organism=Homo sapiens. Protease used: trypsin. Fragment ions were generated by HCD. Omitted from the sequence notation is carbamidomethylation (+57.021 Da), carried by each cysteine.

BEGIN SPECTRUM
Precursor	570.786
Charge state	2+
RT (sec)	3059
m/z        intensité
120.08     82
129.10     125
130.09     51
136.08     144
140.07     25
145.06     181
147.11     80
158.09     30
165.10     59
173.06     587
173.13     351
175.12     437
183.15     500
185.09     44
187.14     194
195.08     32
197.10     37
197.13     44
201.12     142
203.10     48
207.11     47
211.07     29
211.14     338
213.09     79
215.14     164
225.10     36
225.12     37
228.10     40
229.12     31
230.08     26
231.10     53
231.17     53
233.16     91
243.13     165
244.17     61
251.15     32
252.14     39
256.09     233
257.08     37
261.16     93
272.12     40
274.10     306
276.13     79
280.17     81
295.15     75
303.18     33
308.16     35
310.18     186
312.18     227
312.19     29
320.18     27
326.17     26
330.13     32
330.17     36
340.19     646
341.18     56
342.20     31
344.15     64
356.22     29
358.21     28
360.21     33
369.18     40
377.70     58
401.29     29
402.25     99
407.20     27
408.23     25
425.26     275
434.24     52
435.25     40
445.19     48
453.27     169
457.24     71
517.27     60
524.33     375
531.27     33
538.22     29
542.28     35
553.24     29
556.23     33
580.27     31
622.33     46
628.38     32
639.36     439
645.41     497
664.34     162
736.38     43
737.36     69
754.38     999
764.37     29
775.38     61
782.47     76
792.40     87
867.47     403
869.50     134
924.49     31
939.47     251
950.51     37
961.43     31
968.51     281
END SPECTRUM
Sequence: (+43.01)-ETLDDVLHR (prob. 99%)
Mods: carbamylation on the N-terminus | Theoretical neutral mass: 1139.5571 Da | Explained intensity: 49% | Bond coverage: 8 of 8 | From protein: Capping protein, Arp2/3 and myosin-I linker protein 2 (CARMIL2, Q6F5E8) | Position in protein: 564-572 | Precursor neutral mass: 1139.557 Da | Stretches of unproven order: none
Annotated peaks: 754.38 (y6) | 173.06 (b1) | 639.36 (y5) | 175.12 (y1) | 867.47 (y7) | 524.33 (y4) | 274.10 (b2) | 968.51 (y8) | 425.26 (y3) | 256.09 (b2-H2O) | 312.18 (y2) | 187.14 (internal TL-CO) | 145.06 (a1) | 215.14 (internal TL) | 201.12 (internal LD-CO) | 295.15 (y2-NH3) | 737.36 (y6-NH3) | 344.15 (internal LDD) | 377.70 (y6++) | 434.24 (y7++) | 445.19 (internal TLDD) | 622.33 (y5-NH3) | 197.13 (internal TL-H2O) | 736.38 (y6-H2O) | 369.18 (b3-H2O) | 950.51 (y8-H2O) | 330.17 (internal TLD) | 251.15 (internal LH) | 330.13 (internal DDV) | 229.12 (internal LD) | 158.09 (y1-NH3) | 320.18 (y5++) | 408.23 (y3-NH3)